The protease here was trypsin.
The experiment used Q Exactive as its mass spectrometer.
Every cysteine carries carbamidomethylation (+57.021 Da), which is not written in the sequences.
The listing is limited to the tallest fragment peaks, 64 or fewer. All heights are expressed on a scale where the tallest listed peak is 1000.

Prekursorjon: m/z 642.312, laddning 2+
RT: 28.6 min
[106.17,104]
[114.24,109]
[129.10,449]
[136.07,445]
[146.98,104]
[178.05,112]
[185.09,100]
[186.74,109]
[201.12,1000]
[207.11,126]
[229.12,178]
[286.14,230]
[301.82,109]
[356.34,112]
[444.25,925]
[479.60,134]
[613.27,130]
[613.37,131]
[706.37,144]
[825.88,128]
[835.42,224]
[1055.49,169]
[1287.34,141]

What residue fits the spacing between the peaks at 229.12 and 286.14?
Taking the difference yields 57.02, in agreement with glycine (G), residue mass 57.02.

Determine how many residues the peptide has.
Peptide length = 11 residues.

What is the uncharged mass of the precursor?
That works out to 1282.609 Da: (m/z − 1.00728) × 2.

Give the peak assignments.
129.10 y1-H2O
136.07 imm(Y)
201.12 a2
229.12 b2
286.14 b3
444.25 y4
706.37 y6
835.42 y7
1055.49 y9

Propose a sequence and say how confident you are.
{"DLGYEYVPAEK": "secure"}

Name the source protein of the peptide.
Alanine dehydrogenase (ald, Q08352), residues 357 to 367.